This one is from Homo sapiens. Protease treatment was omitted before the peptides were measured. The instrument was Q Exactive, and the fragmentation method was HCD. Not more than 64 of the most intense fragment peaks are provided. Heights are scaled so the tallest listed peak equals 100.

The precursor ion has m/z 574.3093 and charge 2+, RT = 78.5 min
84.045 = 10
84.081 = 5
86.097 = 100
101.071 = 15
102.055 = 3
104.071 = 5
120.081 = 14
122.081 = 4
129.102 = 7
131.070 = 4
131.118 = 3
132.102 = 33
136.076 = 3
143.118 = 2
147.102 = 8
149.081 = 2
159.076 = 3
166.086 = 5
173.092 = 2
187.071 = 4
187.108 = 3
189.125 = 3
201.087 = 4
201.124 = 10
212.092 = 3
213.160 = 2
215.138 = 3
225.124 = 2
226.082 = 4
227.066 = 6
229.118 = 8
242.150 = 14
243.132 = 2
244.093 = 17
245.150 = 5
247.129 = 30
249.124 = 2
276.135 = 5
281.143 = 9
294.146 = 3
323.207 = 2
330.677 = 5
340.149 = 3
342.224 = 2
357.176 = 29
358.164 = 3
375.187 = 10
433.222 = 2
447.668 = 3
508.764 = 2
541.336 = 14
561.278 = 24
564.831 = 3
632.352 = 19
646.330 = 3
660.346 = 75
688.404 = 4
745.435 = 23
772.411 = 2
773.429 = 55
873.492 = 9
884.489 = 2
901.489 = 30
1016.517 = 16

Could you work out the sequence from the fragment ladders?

A precursor at m/z 574.3093 with charge 2+ means a neutral mass of 1146.604 Da.

The y ions, taken from the C-terminus, build up from water plus a proton (19.018):
y1 132.102: +113.084 = L/I
y2 247.129: +115.027 = D
y3 375.187: +128.058 = Q
Delta (MH+ - last y): 772.42 = an unread stretch

b-ion series, N-terminus onward, starting at 1.007 (a proton):
b? 433.222: +432.215 = an unread stretch
b? 561.278: +128.056 = Q
b? 660.346: +99.068 = V
b? 773.429: +113.083 = L/I
b? 901.489: +128.060 = Q
b? 1016.517: +115.028 = D
Delta mass, final b ion to full peptide (MH+ minus water): 113.08 = L/I

Partial sequence: {432.215}QVLQDL. Any L could be I.

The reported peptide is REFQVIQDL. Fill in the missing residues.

- REF: calculated 432.212, observed 432.215
Its calculated mass is 1146.603 Da, and the precursor gives 1146.604.

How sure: very strong, 99%
Labelled peaks: 132.10 y1; 247.13 y2; 375.19 y3; 433.22 b3; 561.28 b4; 281.14 b4(2+); 660.35 b5; 330.68 b5(2+); 773.43 b6; 901.49 b7; 1016.52 b8; 508.76 b8(2+); 229.12 y2-18; 357.18 y3-18; 358.16 y3-17; 632.35 a5; 745.44 a6; 873.49 a7; 213.16 internal VI; 242.15 internal IQ; 244.09 internal QD; 276.14 internal FQ; 84.05 E-18 immonium; 86.10 L/I immonium; 101.07 Q immonium; 102.06 E immonium; 120.08 F immonium